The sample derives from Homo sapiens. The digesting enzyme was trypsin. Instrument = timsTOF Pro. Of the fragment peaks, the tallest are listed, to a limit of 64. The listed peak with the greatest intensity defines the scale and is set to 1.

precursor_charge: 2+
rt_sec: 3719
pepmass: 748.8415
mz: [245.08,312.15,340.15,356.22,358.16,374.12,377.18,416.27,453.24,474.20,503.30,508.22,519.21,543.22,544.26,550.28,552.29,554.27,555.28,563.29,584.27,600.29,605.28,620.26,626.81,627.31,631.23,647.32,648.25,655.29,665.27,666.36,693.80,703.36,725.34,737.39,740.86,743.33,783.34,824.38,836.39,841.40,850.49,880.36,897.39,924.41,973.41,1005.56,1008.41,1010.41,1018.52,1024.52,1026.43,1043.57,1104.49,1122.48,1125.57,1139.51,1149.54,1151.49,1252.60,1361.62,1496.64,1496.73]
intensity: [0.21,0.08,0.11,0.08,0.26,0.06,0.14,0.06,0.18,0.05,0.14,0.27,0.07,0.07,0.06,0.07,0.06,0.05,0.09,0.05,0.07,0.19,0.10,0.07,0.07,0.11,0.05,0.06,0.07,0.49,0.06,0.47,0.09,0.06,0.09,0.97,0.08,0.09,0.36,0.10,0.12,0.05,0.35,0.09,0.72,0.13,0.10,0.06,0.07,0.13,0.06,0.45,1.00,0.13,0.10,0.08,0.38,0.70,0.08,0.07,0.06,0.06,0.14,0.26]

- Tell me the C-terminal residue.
  Arginine, symbol R.

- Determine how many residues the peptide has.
  12 residues in total.

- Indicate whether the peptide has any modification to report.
  None to report.

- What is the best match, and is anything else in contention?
  EDILENQFMDSR
ID confidence: 99%

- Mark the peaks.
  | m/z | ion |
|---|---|
| 245.08 | b2 |
| 340.15 | b3-H2O |
| 356.22 | int. ILE |
| 358.16 | b3 |
| 377.18 | y3 |
| 453.24 | b4-H2O |
| 508.22 | y4 |
| 600.29 | b5 |
| 626.81 | y10++ |
| 655.29 | y5 |
| 783.34 | y6 |
| 824.38 | b7-H2O |
| 880.36 | y7-NH3 |
| 897.39 | y7 |
| 1008.41 | y8-H2O |
| 1026.43 | y8 |
| 1122.48 | y9-NH3 |
| 1139.51 | y9 |
| 1252.60 | y10 |

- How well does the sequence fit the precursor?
  Theoretical m/z = 748.8379, thus error = +4.8 ppm.

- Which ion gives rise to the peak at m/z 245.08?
  Identity of m/z 245.08: b2 - the first 2 residues (ED), charge 1+.

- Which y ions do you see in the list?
  y3, y4, y5, y6, y7, y8, y9 and y10.